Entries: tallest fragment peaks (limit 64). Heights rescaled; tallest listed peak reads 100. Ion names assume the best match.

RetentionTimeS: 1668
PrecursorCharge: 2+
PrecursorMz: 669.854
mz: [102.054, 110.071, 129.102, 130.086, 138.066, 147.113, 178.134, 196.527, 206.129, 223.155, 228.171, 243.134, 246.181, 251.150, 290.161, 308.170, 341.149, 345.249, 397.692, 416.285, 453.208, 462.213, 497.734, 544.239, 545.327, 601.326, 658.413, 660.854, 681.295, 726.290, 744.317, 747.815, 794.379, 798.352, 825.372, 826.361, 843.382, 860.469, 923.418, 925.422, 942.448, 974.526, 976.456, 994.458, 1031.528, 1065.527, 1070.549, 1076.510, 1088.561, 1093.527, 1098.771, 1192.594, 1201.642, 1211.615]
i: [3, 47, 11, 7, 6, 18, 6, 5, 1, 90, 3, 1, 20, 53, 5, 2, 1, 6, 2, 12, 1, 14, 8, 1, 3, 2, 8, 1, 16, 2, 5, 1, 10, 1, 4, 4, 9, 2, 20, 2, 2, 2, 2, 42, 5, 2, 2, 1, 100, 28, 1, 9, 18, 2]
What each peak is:
mz,ion
147.113,y1
246.181,y2
345.249,y3
416.285,y4
545.327,y5
658.413,y6
860.469,y8
1031.528,y10
1088.561,y11
1201.642,y12
601.326,y12^2
251.150,b2
308.170,b3
681.295,b7
341.149,b7^2
794.379,b8
397.692,b8^2
923.418,b9
462.213,b9^2
994.458,b10
497.734,b10^2
1093.527,b11
1192.594,b12
129.102,y1-H2O
130.086,y1-NH3
228.171,y2-H2O
1070.549,y11-H2O
290.161,b3-H2O
453.208,b9-H2O^2
976.456,b10-H2O
1076.510,b11-NH3
223.155,a2
1065.527,a11
660.854,precursor-H2O^2
243.134,internal LE
102.054,imm E
110.071,imm H
Rank 1: HIGGNSDLEAVVK
Confidence in the match: very strong, 99%
Alternatives: none close
Calculated mass: 1337.6939 Da
Bond coverage: 10 of 12
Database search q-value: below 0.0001
Source protein: Glutaredoxin domain-containing protein (SMACR_03922, A0A8S9A1F4)
Residues: 166-178
Taxon: Sordaria macrospora
Neutral mass: 1337.693 Da

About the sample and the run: Organism(s): Sordaria macrospora. Experimental condition: strain: R19027 (wild type); genotype: wild type; genome: PRJNA391581; material: mycelium; time: 7 days; medium: BMM liquid medium; method: trypsin digestion, pH 8. The digest was prepared with trypsin.